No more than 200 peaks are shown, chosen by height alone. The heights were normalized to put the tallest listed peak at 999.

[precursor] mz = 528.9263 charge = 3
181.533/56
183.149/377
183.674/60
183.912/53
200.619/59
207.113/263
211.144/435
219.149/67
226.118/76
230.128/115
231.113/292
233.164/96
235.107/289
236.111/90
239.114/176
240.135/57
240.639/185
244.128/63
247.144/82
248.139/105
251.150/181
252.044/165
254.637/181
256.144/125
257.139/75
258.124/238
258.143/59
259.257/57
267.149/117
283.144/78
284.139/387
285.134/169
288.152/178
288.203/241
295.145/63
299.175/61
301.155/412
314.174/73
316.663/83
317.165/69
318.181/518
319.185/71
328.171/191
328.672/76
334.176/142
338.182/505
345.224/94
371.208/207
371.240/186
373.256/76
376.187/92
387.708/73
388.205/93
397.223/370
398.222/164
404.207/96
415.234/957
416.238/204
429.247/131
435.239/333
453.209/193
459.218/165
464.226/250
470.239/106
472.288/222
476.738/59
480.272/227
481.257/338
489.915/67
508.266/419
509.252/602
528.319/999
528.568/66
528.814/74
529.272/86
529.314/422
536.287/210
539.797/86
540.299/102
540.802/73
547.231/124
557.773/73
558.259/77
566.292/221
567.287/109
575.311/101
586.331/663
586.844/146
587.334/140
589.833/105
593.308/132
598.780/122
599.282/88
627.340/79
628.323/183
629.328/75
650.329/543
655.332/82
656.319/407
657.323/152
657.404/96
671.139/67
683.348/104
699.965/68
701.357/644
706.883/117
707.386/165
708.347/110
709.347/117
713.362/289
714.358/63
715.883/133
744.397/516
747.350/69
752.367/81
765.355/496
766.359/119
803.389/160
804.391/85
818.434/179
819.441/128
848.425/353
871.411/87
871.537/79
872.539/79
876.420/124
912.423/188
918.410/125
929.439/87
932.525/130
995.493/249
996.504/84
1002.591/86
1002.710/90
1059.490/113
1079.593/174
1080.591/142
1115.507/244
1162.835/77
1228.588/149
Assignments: y2 at 288.203, y3 at 435.239, y4 at 536.287, y5 at 593.308, y6 at 650.329, y7 at 765.355, y8 at 912.423, y9 at 1059.490, y10²⁺ at 598.780, y3-CH4SO at 371.240, y4-CH4SO at 472.288, y5-H2O²⁺ at 288.152, y6-CH4SO at 586.331, y6-H2O²⁺ at 316.663, y7-CH4SO at 701.357, y7-H2O at 747.350, y8-CH4SO at 848.425, y9-CH4SO at 995.493, b2-H2O at 258.124, b3-H2O at 371.208, b4-H2O at 508.266, b4-NH3 at 509.252, b4-H2O²⁺ at 254.637, b5-NH3 at 656.319, b5-H2O²⁺ at 328.171, b6-NH3 at 803.389, b7-NH3 at 918.410, b7-H2O²⁺ at 459.218, a2 at 248.139, int FLH at 398.222, int HFFD at 547.231, y6-H2O²⁺ isotope at 317.165, b5-H2O²⁺ isotope at 328.672, y6-CH4SO isotope at 587.334, y10²⁺ isotope at 599.282, b5-NH3 isotope at 657.323, y7 isotope at 766.359, b6-NH3 isotope at 804.391, y9-CH4SO isotope at 996.504
Sequence: QFLHFFDGGTM(ox)IR
ID confidence: 99%
Monoisotopic mass: 1583.7555 Da; Precursor mass error: +1.0 ppm; Protein's organism: Chlorobaculum tepidum; Observed mass: 1583.757 Da; Order not shown by the fragments: Q1-L3, I12-R13

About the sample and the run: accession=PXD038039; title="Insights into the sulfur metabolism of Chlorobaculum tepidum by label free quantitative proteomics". The specimen is from Chlorobaculum tepidum TLS. The sample: material: whole cell lysate; time: 40 hours post incubation. Proteins were digested with trypsin. Spectra were acquired by HCD fragmentation.